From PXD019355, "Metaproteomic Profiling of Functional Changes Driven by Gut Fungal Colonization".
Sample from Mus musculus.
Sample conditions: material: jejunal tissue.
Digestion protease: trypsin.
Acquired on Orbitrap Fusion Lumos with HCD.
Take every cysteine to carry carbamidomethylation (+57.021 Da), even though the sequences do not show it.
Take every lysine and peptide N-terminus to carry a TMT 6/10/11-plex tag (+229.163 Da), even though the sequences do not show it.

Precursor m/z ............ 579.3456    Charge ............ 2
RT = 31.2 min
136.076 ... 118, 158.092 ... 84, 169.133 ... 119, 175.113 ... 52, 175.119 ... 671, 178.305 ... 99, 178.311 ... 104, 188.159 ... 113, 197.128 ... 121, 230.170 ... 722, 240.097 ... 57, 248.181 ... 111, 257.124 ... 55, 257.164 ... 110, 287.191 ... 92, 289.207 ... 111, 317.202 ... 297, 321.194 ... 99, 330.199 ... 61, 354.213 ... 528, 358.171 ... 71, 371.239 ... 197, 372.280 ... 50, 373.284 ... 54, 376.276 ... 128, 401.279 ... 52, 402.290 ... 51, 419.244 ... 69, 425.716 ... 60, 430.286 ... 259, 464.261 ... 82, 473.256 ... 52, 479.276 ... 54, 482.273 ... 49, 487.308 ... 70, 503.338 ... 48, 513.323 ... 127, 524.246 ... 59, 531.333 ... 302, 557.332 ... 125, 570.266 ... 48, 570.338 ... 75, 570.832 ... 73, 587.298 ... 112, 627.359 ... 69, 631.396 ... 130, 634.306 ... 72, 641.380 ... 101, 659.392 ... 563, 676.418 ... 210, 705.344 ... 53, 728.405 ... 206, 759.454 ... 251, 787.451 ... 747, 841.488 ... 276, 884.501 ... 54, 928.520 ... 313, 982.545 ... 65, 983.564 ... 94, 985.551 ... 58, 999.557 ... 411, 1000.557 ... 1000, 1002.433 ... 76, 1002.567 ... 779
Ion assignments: y1-NH3 (158.09) | PV-CO internal (169.13) | y1 (175.12) | PV internal (197.13) | intact tag (230.17) | QQ internal (257.12) | y2-NH3 (257.16) | a1 (289.21) | b1 (317.20) | y3-NH3 (354.21) | TQQ internal (358.17) | y3 (371.24) | a2 (402.29) | b2 (430.29) | y4-NH3 (482.27) | a3 (503.34) | b3-H2O (513.32) | b3 (531.33) | precursor-H2O++ (570.34) | precursor-NH3++ (570.83) | y5 (627.36) | a4 (631.40) | b4-H2O (641.38) | b4 (659.39) | y6 (728.41) | a5 (759.45) | b5 (787.45) | y7 (841.49) | b6 (884.50) | b7 (983.56)
Likeliest peptide: SLTQQPVR
Est. probability: 99%
Modifications: only the fixed ones; Calculated monoisotopic mass: 1156.6767 Da; Error: -0.1 ppm; Backbone bonds with an ion: 7 of 7; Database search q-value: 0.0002; Protein: Secernin-2 (Scrn2, Q8VCA8); Location: 231-238; Protein's organism: Mus musculus